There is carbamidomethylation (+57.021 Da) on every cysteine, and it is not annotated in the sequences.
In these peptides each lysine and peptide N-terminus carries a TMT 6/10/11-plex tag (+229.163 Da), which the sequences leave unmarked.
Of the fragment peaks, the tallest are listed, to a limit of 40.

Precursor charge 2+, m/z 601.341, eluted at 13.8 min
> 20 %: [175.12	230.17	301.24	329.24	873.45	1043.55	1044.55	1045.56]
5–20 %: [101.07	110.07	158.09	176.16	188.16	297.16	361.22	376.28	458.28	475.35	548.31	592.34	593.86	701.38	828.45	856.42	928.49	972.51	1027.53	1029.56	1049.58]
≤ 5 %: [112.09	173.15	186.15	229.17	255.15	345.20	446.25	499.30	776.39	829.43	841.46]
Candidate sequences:
#1 VPAQSESVR (0.99)
Modifications: only the fixed ones | Molecular formula: C48[13C]4H89N14[15N]O17 | Cleavages seen: 5 of 8 | From protein: Vasodilator-stimulated phosphoprotein (VASP, P50552) | Observed mass: 1200.667 Da | Residues whose order the peaks leave open: A3-E6
Peak identities:
| m/z | ion |
|---|---|
| 175.12 | y1+ +R |
| 361.22 | y3+ +SV |
| 776.39 | y7+ |
| 873.45 | y8+ +P |
| 329.24 | b1+ +V |
| 841.46 | b6+ |
| 928.49 | b7+ +S |
| 158.09 | y1-NH3+ |
| 856.42 | y8-NH3+ |
| 301.24 | a1+ |
| 592.34 | prec-H2O++ |
| 297.16 | int PAQ |
| 101.07 | imm(Q) |
| 112.09 | imm(R-NH3) |
| 230.17 | cleaved tag |

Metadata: Source species: Homo sapiens. Synovial tissue lysed in SDT buffer (SDS, Tris, DTT), trypsin digestion, TMT labelling, high pH reversed-phase fractionation into fractions, LC-MS/MS on Q Exactive. Experimental condition: run type: fraction series; material: synovial tissue; mixed groups: rheumatoid arthritis pools and osteoarthritis pools; extract: high pH reversed-phase peptide fraction. The enzyme used for digestion was trypsin. How were the spectra acquired? On Q Exactive, using HCD.